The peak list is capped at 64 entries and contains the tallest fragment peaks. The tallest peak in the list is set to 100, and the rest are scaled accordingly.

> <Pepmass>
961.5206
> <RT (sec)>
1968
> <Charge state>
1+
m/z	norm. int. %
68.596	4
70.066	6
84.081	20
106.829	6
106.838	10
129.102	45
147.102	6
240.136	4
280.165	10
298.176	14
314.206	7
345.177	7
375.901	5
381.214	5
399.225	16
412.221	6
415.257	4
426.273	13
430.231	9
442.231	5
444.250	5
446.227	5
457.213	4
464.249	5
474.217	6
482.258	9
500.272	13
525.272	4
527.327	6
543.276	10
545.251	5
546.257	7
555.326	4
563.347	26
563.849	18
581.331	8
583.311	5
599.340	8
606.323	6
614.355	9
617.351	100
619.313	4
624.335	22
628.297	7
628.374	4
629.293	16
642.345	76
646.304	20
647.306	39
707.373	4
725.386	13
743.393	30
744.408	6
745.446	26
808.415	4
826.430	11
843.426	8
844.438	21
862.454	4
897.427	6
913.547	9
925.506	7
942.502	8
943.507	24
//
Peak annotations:
617.351,y6+
745.446,y7+ +K
345.177,b3+ +SEK
442.231,b4+ +P
543.276,b5+ +T
642.345,b6+ +V
743.393,b7+ +T
844.438,b8+ +T
599.340,y6-H2O+
525.272,b5-H2O+
624.335,b6-H2O+
725.386,b7-H2O+
826.430,b8-H2O+
614.355,a6+
943.507,precursor-H2O+
280.165,PTV-H2O internal
298.176,PTV internal
399.225,PTVT internal
426.273,KPTV internal
500.272,PTVTT internal
70.066,immonium P
84.081,immonium K-NH3
Ranked matches:
- SEKPTVTTV [confident, 99%]
Calculated monoisotopic mass: 960.5128 Da | Mass error: +0.6 ppm | Backbone bonds with an ion: 7 of 8 | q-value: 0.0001 | Source protein: Serum paraoxonase/arylesterase 2 (PON2, Q15165) | Residues: 311-319 | Species: Homo sapiens | Residues the ladder does not order: S1-E2

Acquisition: Species: Homo sapiens. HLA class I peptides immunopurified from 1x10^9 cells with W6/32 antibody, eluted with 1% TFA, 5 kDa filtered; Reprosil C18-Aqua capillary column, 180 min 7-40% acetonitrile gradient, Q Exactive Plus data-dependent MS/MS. Sample conditions: strain: HMy2.C1R transfected with HLA-B*40:02; material: B lymphoblastoid cells; extract: HLA class I-bound peptides (W6/32 immunoaffinity, acid elution). Peptides analyzed as is, no protease digest. MS/MS fragmentation: HCD.